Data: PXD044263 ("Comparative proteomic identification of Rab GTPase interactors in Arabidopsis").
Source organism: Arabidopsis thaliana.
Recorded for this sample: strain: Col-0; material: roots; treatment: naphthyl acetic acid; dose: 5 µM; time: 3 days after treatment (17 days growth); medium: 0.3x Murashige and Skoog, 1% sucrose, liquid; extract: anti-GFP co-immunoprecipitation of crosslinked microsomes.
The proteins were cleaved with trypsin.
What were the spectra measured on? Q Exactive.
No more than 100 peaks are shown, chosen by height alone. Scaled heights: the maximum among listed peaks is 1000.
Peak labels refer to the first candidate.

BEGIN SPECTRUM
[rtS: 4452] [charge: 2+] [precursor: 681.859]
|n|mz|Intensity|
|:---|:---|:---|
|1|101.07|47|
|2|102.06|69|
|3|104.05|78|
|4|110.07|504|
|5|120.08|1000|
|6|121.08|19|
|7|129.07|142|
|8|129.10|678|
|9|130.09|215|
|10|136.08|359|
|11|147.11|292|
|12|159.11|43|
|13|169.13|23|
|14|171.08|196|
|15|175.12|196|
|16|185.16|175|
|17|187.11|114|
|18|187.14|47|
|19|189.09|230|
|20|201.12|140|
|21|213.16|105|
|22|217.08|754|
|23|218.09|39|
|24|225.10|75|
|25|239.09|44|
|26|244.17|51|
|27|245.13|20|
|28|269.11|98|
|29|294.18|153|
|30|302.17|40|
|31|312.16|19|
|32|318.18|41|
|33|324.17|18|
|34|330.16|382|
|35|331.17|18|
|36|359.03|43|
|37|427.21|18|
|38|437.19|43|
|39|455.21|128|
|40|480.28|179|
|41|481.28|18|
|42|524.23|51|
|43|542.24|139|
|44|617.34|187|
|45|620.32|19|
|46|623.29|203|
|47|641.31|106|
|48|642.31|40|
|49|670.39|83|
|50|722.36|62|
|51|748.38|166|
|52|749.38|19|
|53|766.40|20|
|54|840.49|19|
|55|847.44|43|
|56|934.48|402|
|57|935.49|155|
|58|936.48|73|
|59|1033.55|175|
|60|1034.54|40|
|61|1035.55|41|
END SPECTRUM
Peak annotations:
147.11	y1+
294.18	y2+
480.28	y4+
617.34	y5+
748.38	y6+
934.48	y8+
1033.55	y9+
217.08	b2+
330.16	b3+
129.10	y1-H2O+
130.09	y1-NH3+
312.16	b3-H2O+
189.09	a2+
302.17	a3+
159.11	int(VS-CO)
185.16	int(IV-CO)
187.11	int(VS)
213.16	int(IV)
225.10	int(HS)
269.11	int(MH)
324.17	int(HSV)
455.21	int(SVMH)
104.05	Imm-M
110.07	Imm-H
120.08	Imm-F
121.08	Imm-F isotope
218.09	b2+ isotope
331.17	b3+ isotope
749.38	y6+ isotope
935.49	y8+ isotope
Possible identities:
  TDIVSVMHSVFK | 0.99
Theoretical neutral mass: 1361.7013 Da
Neutral mass: 1361.703 Da
Residues the ladder does not order: T1-D2, S5-V6, S9-V10